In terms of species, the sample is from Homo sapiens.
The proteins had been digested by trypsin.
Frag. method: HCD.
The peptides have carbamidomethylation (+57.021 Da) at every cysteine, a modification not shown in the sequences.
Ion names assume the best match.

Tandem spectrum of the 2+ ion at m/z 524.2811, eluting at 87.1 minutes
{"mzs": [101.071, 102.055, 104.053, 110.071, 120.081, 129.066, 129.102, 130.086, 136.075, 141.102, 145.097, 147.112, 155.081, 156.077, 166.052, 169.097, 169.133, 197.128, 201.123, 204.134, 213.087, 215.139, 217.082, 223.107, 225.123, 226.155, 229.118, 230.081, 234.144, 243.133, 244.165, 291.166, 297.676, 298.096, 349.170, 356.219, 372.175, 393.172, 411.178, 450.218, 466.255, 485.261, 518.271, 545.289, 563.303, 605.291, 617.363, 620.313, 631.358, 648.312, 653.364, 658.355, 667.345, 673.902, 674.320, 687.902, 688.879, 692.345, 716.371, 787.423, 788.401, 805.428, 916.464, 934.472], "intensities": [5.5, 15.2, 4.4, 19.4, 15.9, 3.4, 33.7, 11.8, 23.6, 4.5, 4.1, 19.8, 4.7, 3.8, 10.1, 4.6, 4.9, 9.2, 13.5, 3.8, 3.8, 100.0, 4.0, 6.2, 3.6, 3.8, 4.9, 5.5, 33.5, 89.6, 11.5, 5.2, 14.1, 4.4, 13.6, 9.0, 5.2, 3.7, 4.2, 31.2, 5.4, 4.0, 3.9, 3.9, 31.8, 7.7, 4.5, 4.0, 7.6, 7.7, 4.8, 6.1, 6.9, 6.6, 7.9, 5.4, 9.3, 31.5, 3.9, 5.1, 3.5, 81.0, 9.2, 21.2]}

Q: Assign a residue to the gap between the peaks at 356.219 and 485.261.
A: Spacing 129.042 -> glutamate (E), residue mass 129.043.

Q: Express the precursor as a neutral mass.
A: That works out to 1046.548 Da: (m/z − 1.00728) × 2.

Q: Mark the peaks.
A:
147.112 → y1
234.144 → y2
349.170 → y3
450.218 → y4
563.303 → y5
692.345 → y6
805.428 → y7
934.472 → y8
243.133 → b2
356.219 → b3
485.261 → b4
129.102 → y1-H2O
130.086 → y1-NH3
545.289 → y5-H2O
787.423 → y7-H2O
788.401 → y7-NH3
916.464 → y8-H2O
225.123 → b2-H2O
215.139 → a2
217.082 → int(TD)
372.175 → int(ELE)
102.055 → E immonium

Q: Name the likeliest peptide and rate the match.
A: {"LELEITDSK": 0.99}

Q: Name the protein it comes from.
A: General vesicular transport factor p115 (USO1, O60763), residues 895 to 903.

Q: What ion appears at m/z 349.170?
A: For m/z 349.170, the assignment is y3: the last 3 residues (DSK), charge 1+.

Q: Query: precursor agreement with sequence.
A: Expected m/z 524.2821; deviation -1.8 ppm.